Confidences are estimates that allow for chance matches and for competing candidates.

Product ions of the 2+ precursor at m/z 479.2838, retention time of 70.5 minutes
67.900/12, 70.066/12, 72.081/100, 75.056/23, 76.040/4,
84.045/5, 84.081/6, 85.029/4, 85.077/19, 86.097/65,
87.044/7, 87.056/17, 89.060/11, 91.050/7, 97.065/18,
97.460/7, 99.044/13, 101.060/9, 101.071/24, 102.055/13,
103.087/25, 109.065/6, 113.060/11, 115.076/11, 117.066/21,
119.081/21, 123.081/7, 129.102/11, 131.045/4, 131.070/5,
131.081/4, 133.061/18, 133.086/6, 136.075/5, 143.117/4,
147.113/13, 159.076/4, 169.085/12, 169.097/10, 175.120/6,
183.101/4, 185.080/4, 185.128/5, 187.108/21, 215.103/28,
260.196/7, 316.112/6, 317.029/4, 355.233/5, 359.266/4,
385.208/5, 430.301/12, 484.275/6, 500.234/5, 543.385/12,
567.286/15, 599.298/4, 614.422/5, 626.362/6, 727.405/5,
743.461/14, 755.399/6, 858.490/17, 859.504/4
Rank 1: VDEAIAVLK, 99%
Modifications: none; Formula: C43H76N10O14; Monoisotopic mass: 956.5542 Da; Matched intensity: 45%; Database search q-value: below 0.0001; Measured neutral mass: 956.553 Da; Order taken from the database: none
What each peak is:
y1 147.11
y2 260.20
y3 359.27
y4 430.30
y5 543.39
y6 614.42
y7 743.46
y8 858.49
b2 215.10
b6 599.30
y1-H2O 129.10
a2 187.11
internal DEA 316.11
internal AIAV 355.23
internal EAIA 385.21
imm. V 72.08
imm. E-H2O 84.05
imm. K-NH3 84.08
imm. L/I 86.10
imm. E 102.06

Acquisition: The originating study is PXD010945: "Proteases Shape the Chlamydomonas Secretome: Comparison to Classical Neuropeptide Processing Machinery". In terms of species, the sample is from Chlamydomonas reinhardtii. Conditions of this sample: material: soluble secretome of mating gametes; extract: SDS-PAGE gel slice, tryptic digest. Enzyme: trypsin. Acquired on Orbitrap Fusion.